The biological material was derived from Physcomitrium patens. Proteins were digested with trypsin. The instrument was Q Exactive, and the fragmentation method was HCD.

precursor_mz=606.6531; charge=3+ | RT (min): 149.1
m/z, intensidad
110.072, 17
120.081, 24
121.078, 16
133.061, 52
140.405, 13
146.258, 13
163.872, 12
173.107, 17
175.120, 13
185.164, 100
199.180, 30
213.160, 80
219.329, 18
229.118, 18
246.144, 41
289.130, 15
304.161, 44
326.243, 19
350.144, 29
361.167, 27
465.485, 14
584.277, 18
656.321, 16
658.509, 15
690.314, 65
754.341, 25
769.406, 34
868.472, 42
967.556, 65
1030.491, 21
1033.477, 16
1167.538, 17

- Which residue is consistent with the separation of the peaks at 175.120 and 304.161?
  The residue mass of glutamate (E) is 129.043, which matches the gap of 129.041.

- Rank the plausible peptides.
  1. IVLIPDHYIFTSDER: 99%

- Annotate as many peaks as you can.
  immonium H at 110.072, immonium F at 120.081, y(1) at 175.120, a(2) at 185.164, b(2) at 213.160, y(2) at 304.161, b(3) at 326.243, int(PDH) at 350.144, y(9)^2 at 584.277, y(11)^2 at 690.314, y(6) at 754.341, y(8) at 1030.491, y(9) at 1167.538

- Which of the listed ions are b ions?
  b2 and b3.

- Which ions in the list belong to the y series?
  y1, y2, y6, y8, y9 and y11.

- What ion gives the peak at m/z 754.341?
  It is y(6) at m/z 754.341: the last 6 residues (FTSDER), charge 1+.